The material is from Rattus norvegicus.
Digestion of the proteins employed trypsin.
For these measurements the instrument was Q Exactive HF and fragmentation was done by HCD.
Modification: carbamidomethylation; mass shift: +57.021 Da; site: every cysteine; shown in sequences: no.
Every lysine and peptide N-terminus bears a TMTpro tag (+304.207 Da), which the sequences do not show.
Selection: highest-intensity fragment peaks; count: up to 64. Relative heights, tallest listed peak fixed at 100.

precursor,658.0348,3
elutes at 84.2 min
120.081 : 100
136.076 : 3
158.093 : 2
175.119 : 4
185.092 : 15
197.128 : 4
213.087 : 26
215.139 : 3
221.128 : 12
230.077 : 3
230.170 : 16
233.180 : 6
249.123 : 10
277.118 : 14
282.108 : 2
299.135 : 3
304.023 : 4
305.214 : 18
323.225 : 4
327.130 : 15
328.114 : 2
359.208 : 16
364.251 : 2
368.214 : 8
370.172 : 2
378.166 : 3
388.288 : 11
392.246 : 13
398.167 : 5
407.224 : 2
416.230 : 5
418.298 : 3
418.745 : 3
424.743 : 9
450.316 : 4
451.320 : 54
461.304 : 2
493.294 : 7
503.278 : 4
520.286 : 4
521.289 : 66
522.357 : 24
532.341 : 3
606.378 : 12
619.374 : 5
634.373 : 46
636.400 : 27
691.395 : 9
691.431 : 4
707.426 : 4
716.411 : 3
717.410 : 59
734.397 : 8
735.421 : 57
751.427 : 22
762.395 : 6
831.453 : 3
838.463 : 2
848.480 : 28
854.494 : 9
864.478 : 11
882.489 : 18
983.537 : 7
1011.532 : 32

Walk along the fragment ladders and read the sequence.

A precursor at m/z 658.0348 with charge 3+ means a neutral mass of 1971.083 Da.

y series, C-terminal residue first, counted from water plus a proton (19.018):
y1 451.320: +432.302 = K(+304.21)
y2 522.357: +71.037 = A
y3 636.400: +114.043 = N
y4 751.427: +115.027 = D
y5 848.480: +97.053 = P
From the final y ion to the full peptide (MH+): 1123.61 = an unassigned stretch

The b series goes from the N-terminus, and its starting value is a proton (1.007):
b1 392.246: +391.239 = S with the terminal +304.21
b2 521.289: +129.043 = E
b3 634.373: +113.084 = L/I
b4 735.421: +101.048 = T
b5 882.489: +147.068 = F
b6 1011.532: +129.043 = E

From b 1011.532, y 848.480 and the neutral mass: 113.09 = L/I

SEITFELPDNAK is the matched peptide, and its calculated mass is 1971.081 Da. The mass differences alone cannot distinguish L from I.

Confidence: 0.99
Labelled peaks:
- F immonium, 120.081
- int PD-CO, 185.092
- int IT-H2O, 197.128
- int PD, 213.087
- int IT, 215.139
- int TF-CO, 221.128
- int DN, 230.077
- int TF, 249.123
- int FE, 277.118
- intact tag, 305.214
- int PDN, 327.130
- a1, 364.251
- int TFE, 378.166
- b1, 392.246
- int PDNA, 398.167
- y5-NH3(2+), 416.230
- y5(2+), 424.743
- y1, 451.320
- a2, 493.294
- b2-H2O, 503.278
- b2, 521.289
- y2, 522.357
- a3, 606.378
- y3-NH3, 619.374
- b3, 634.373
- y3, 636.400
- a4, 707.426
- b4-H2O, 717.410
- y4-NH3, 734.397
- b4, 735.421
- y4, 751.427
- y5-NH3, 831.453
- y5, 848.480
- a5, 854.494
- b5-H2O, 864.478
- b5, 882.489
- a6, 983.537
- b6, 1011.532